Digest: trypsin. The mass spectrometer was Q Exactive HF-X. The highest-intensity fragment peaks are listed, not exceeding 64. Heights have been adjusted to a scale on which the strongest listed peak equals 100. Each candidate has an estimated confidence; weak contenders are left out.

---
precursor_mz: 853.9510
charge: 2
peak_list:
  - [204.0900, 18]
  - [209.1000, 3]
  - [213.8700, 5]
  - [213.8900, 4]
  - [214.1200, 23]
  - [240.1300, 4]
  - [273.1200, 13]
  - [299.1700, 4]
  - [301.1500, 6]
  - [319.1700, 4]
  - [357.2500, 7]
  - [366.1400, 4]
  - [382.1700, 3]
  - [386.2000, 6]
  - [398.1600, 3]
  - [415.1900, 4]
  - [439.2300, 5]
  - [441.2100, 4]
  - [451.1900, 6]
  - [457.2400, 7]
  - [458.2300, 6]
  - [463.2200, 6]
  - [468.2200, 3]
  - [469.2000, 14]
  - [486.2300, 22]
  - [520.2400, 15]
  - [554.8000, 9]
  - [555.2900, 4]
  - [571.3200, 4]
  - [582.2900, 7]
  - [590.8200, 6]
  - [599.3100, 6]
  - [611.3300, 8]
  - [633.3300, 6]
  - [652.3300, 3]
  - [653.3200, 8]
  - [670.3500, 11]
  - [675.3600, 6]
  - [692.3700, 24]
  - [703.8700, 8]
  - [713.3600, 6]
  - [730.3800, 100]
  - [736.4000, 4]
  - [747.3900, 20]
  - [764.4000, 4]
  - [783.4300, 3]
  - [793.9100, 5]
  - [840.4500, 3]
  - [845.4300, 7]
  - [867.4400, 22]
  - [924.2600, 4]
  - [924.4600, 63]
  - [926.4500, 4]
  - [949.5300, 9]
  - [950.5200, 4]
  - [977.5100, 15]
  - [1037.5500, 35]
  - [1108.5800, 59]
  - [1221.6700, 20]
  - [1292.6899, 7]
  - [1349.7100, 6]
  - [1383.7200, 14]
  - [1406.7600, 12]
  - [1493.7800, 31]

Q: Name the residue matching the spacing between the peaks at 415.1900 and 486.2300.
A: The gap comes to 71.0400. The residue that fits is alanine (A), residue mass 71.0371.

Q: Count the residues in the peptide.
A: Peptide length = 19 residues.

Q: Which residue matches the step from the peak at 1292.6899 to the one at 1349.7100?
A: Spacing 57.0201 -> glycine (G), residue mass 57.0215.

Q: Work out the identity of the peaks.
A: 319.1700: y3, 463.2200: y5, 520.2400: y6, 633.3300: y7, 730.3800: y8, 867.4400: y9, 924.4600: y10, 1037.5500: y11, 1108.5800: y12, 554.8000: y12++, 1221.6700: y13, 611.3300: y13++, 1292.6899: y14, 1349.7100: y15, 675.3600: y15++, 1406.7600: y16, 703.8700: y16++, 1493.7800: y17, 747.3900: y17++, 214.1200: b2, 301.1500: b3, 415.1900: b5, 486.2300: b6, 599.3100: b7, 670.3500: b8, 783.4300: b9, 840.4500: b10, 977.5100: b11, 713.3600: y8-NH3, 398.1600: b5-NH3, 468.2200: b6-H2O, 469.2000: b6-NH3, 582.2900: b7-NH3, 652.3300: b8-H2O, 653.3200: b8-NH3, 458.2300: a6, 571.3200: a7, 845.4300: precursor-NH3++, 273.1200: int. SGGA, 299.1700: int. GGAI

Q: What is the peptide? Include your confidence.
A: {"NVSGGAIALGHPLGGSGSR": 0.99}

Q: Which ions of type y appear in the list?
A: y3, y5, y6, y7, y8, y9, y10, y11, y12, y13, y14, y15, y16 and y17.

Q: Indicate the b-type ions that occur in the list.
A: b2, b3, b5, b6, b7, b8, b9, b10 and b11.

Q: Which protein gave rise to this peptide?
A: 3-ketoacyl-CoA thiolase, mitochondrial (Acaa2, P13437), residues 342 to 360.

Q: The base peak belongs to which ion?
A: The ion y8 gives the peak at m/z 730.3800; it corresponds to the last 8 residues (PLGGSGSR), charge 1+.